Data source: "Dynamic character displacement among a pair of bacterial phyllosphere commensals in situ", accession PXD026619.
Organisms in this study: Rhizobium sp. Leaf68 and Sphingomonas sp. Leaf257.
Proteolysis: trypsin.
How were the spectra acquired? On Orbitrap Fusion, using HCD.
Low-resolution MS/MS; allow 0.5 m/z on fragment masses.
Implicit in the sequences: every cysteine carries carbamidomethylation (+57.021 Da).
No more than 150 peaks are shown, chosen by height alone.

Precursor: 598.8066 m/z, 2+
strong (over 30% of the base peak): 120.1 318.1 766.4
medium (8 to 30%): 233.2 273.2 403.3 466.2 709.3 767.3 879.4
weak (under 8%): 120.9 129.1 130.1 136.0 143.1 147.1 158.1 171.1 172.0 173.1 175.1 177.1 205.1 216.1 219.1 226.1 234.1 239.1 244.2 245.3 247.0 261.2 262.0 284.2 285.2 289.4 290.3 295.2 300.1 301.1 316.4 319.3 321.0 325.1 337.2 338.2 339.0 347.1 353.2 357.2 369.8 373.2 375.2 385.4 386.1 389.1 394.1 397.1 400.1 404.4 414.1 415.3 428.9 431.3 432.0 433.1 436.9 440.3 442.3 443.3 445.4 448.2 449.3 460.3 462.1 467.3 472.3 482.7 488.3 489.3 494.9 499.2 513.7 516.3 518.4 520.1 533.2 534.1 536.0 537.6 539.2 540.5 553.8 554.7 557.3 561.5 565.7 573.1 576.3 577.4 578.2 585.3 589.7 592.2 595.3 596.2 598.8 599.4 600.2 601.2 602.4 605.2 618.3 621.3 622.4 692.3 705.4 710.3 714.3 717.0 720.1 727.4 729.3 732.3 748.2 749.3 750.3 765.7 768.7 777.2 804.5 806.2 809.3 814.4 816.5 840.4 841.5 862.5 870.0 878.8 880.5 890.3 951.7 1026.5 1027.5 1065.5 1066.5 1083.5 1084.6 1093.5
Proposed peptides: {"LGFIGNEQYR": 0.99}
Modifications: none; Formula: C54H81N15O16; Error: +0.1 ppm; Matched intensity: 72%; Neutral mass: 1195.599 Da; Order not fixed by the main ion series: none
What each peak is: y6 (766.4) | imm(F) (120.1) | b3 (318.1) | y7 (879.4) | y6 isotope (767.3) | y5 (709.3) | a4 (403.3) | y3 (466.2) | y7 isotope (880.5) | y4 (595.3) | y9 (1083.5) | y2 (338.2) | b2 (171.1) | y7++ (440.3) | y1 (175.1) | y6-NH3 (749.3) | y8 (1026.5) | y5 isotope (710.3) | b4 (431.3) | y9 isotope (1084.6) | y3 isotope (467.3) | y8 isotope (1027.5) | y6-NH3 isotope (750.3) | y4 isotope (596.2)